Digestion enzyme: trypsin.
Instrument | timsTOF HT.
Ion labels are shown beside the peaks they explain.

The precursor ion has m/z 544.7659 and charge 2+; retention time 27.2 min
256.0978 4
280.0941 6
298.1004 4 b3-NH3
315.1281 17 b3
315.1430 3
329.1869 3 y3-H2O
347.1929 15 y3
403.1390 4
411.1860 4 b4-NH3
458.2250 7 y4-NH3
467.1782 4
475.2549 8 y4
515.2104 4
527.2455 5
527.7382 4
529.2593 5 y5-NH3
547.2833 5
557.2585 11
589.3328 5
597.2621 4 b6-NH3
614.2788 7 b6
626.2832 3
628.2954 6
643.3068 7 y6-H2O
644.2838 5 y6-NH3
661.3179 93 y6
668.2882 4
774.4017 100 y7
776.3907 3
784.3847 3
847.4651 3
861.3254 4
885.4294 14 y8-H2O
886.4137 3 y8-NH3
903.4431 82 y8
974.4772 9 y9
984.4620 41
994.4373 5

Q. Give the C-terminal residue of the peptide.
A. K (lysine).

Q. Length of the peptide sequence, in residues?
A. The peptide is 10 residues long.

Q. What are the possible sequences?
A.
1. NAELDAQEAK (confident, 99%)

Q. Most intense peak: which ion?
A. The annotation at m/z 774.4017 is y7, which stands for the last 7 residues (LDAQEAK), charge 1+.

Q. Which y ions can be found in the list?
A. y3, y4, y6, y7, y8 and y9.